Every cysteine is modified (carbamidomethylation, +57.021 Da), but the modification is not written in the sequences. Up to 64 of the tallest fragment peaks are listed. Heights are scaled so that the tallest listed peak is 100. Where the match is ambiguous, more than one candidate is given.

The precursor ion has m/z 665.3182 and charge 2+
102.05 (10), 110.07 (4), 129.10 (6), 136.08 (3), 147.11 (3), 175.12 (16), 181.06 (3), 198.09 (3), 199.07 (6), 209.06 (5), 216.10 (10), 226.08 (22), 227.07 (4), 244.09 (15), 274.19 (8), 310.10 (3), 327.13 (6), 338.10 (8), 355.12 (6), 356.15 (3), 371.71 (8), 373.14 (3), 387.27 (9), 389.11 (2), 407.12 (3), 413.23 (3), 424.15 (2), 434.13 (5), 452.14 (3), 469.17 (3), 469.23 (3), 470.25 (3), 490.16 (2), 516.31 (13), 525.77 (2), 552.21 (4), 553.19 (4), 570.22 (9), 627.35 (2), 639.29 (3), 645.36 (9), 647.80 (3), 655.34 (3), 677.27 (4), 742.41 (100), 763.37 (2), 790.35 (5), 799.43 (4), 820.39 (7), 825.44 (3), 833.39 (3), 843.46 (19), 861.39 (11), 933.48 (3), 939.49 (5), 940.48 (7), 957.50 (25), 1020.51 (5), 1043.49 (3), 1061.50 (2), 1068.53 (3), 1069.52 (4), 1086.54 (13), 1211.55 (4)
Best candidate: ENENTPEELVR
Estimated confidence: 99%
Could also be: none close
Elemental formula: C54H88N16O23 | Monoisotopic mass: 1328.6208 Da | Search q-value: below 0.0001
Fragment annotation:
102.05,a1+
175.12,y1+
216.10,a2+
226.08,b2-H2O+
227.07,b2-NH3+
244.09,b2+
274.19,y2+
355.12,b3-H2O+
356.15,internal PEE
371.71,y6++
373.14,b3+
387.27,y3+
413.23,y7-H2O++
469.17,b4-H2O+
469.23,internal PEEL
470.25,y8-H2O++
516.31,y4+
570.22,b5-H2O+
627.35,y5-H2O+
645.36,y5+
742.41,y6+
825.44,y7-H2O+
843.46,y7+
939.49,y8-H2O+
940.48,y8-NH3+
957.50,y8+
1068.53,y9-H2O+
1069.52,y9-NH3+
1086.54,y9+
Looks chimeric with: RTGCDSLAISIGTSHGAYK, charge 3, m/z 665.33; its peaks: y1+ 147.11, b6+ 677.27, y7+ 763.37, b7+ 790.35, y8+ 820.39, b8+ 861.39, y9+ 933.48, y10+ 1020.51, b10+ 1061.50

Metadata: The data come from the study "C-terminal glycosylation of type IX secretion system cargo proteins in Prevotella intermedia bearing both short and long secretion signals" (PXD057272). The sample originates from Prevotella intermedia ATCC 25611 = DSM 20706. Experimental condition: strain: ATCC 25611; medium: brain-heart infusion and tryptic soy broth with hemin, vitamin K and cysteine; time: 24 h growth. Protein digestion was performed with trypsin. Spectrometer: Orbitrap Fusion Lumos.